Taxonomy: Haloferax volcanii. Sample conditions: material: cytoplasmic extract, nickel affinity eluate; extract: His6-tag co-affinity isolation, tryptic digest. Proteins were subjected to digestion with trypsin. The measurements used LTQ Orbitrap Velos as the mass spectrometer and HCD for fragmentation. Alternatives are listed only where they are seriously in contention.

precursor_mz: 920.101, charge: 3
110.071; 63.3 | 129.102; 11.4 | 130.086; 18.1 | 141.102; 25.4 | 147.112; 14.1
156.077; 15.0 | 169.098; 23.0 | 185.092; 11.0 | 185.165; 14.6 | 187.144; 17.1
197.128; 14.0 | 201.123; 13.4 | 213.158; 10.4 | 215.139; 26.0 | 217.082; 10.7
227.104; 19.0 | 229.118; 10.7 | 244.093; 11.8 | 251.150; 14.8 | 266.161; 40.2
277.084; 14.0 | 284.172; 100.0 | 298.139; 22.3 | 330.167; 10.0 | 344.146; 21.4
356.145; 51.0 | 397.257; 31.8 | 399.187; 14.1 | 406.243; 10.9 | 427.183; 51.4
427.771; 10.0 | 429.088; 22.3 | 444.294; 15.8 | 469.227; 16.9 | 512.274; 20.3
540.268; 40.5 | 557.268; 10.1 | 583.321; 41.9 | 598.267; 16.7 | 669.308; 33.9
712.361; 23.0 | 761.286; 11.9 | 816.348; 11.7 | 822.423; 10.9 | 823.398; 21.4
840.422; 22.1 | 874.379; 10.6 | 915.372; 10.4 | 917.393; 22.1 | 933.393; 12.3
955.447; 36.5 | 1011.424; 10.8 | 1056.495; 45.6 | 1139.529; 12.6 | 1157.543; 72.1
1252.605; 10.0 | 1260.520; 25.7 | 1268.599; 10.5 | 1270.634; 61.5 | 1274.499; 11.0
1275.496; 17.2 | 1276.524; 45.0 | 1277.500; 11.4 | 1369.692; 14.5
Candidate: APEEIEM[Dioxidation]TLDDLVLTTDQEGEIHK (0.85)
Mods: dioxidation on M7
Formula: C116H188N28O47S
Calculated monoisotopic mass: 2757.2902 Da
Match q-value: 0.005
Precursor neutral mass: 2757.281 Da
Order taken from the database: A1-P2, M7-T8, L9-D11, G20-E21
Labelled peaks:
y2: 284.172
y10: 1157.543
imm. H: 110.071
y11: 1270.634
b4: 427.183
internal-PEE: 356.145
y9: 1056.495
b11: 1276.524
y5: 583.321
b5: 540.268
y2-H2O: 266.161
y8: 955.447
b6: 669.308
y3: 397.257
internal-TL: 215.139
a2: 141.102
y6: 712.361
b2: 169.098
b3: 298.139
y7: 840.422
y7-NH3: 823.398
internal-LDD: 344.146
a5: 512.274
internal-PE: 227.104
y1-NH3: 130.086
internal-TL-CO: 187.144
y8-H2O^2: 469.227
internal-IH: 251.150
internal-LV-CO: 185.165
y12: 1369.692
y1: 147.112
a4: 399.187
internal-TL-H2O: 197.128
internal-LD-CO: 201.123
y10-H2O: 1139.529
b8: 933.393
internal-DQ: 244.093
y1-H2O: 129.102
internal-LD: 229.118
internal-TD: 217.082
b8-H2O: 915.372
internal-LV: 213.158
y11-H2O: 1252.605
internal-TLD: 330.167